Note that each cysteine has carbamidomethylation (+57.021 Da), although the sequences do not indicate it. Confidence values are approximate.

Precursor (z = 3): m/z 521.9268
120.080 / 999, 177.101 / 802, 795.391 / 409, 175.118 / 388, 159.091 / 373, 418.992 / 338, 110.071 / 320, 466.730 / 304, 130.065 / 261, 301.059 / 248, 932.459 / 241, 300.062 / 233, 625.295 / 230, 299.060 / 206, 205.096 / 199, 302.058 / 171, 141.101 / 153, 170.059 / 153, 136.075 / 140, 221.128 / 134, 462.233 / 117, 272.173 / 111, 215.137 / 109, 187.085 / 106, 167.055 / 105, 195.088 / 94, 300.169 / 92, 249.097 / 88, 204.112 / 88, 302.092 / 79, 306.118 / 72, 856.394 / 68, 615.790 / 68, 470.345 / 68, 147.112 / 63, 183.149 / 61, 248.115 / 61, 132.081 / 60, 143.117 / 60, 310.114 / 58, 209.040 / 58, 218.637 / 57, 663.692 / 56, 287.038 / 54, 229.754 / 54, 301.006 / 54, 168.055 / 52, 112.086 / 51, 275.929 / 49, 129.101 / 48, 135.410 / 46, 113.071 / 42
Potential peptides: {"GFLWQHGLYATDR": "secure"}
Mods: none | Monoisotopic mass: 1562.7630 Da | Precursor mass error: -2.8 ppm | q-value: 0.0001 | Source protein: GspL periplasmic domain-containing protein (NITMOv2_2113, A0A0K2GC50) | Taxon: Nitrospira moscoviensis | Observed mass: 1562.759 Da | Stretches of unproven order: G1-F2, L3-Q5, G7-L8, A10-D12
Assignments:
175.118 y1 +R
462.233 y4 +ATD
625.295 y5 +Y
795.391 y7 +GL
932.459 y8 +H
466.730 y8²⁺
205.096 b2 +GF
187.085 b2-H2O
300.169 b3-H2O
177.101 a2
195.088 internal-HG
110.071 immonium H
112.086 immonium R-NH3
120.080 immonium F
136.075 immonium Y
159.091 immonium W

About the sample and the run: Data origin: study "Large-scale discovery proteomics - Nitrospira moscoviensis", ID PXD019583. Species sampled: Nitrospira moscoviensis. Sample conditions: run type: fraction series; strain: M-1; genome: NZ_CP011801.1; material: cells; medium: NOB mineral salts medium with nitrite; setting: membrane bioreactor, steady state; extract: soluble protein fraction, high pH reversed-phase fractionated; fraction: high pH fraction 7. Peptides were generated by digestion with trypsin. Acquisition instrument: Q Exactive.